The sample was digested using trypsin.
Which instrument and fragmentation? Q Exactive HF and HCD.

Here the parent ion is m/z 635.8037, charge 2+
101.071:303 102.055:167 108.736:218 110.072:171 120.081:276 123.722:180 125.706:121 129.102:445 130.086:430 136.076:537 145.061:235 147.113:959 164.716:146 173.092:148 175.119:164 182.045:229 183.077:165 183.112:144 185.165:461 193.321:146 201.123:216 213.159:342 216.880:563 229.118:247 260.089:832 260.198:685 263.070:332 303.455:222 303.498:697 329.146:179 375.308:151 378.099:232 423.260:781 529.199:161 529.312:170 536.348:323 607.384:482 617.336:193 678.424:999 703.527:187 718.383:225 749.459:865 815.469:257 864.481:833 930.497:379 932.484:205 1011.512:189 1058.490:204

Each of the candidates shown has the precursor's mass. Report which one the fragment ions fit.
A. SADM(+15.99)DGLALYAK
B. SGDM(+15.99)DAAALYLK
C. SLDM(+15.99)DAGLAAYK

(B)
How many b and y ions does each candidate match? 2 for A, 11 for B and 2 for C.

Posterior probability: 99%
Ion assignments: y1-H2O at 129.102; y1-NH3 at 130.086; Y immonium at 136.076; b2 at 145.061; y1 at 147.113; b3 at 260.089; y2 at 260.198; DM(+15.99) internal at 263.070; DAAA internal at 329.146; DM(+15.99)D internal at 378.099; y3 at 423.260; y4 at 536.348; y5 at 607.384; y6 at 678.424; y7 at 749.459; y8 at 864.481; y9 at 1011.512